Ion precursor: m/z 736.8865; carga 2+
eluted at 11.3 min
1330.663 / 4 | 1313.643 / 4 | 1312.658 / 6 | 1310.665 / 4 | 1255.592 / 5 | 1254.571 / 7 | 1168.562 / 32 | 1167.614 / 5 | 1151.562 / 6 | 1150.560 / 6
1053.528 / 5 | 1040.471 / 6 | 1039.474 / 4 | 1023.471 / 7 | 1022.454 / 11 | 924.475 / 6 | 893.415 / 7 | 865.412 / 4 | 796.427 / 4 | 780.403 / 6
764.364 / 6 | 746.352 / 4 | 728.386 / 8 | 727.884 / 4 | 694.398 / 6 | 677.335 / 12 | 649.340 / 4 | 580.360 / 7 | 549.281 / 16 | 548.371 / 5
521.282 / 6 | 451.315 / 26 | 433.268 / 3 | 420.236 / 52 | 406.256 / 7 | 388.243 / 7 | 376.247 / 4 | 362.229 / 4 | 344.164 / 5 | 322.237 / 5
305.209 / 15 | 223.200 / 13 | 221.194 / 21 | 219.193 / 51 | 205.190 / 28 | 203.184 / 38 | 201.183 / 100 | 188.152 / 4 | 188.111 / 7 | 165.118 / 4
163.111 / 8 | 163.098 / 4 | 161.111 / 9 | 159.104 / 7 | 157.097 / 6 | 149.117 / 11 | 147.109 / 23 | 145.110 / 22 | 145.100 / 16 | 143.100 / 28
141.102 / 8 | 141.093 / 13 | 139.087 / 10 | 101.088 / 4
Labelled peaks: 451.315 y1; 580.360 y2; 1053.528 y6; 420.236 b1; 764.364 b4; 893.415 b5; 1022.454 b6; 746.352 b4-H2O; 865.412 a5; 727.884 parent-H2O²⁺; 305.209 intact tag
Shortlist:
  [iTRAQ8plex]-DSQEEEK[iTRAQ8plex] (confidence 85%)
Formula: C47[13C]14H101N15[15N]2O24 | Bonds covered: 4 of 6 | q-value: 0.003 | Organism: Bos taurus | Precursor neutral mass: 1471.758 Da

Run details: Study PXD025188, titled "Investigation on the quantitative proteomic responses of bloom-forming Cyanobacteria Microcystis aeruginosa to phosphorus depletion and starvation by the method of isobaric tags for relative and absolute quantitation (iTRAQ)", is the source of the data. The origin of the sample is Microcystis aeruginosa. Conditions of this sample: strain: FACHB-905; material: cells; medium: BG-11 with varied phosphorus; time: 7 days; mixed conditions: phosphorus 5.4 mg/L (2 replicates), 0.054 mg/L (3 replicates), 0 mg/L (3 replicates); fraction: SCX fraction 9. Protein digestion was performed with trypsin. The fragmentation method was HCD, and the measurements were made on Q Exactive HF.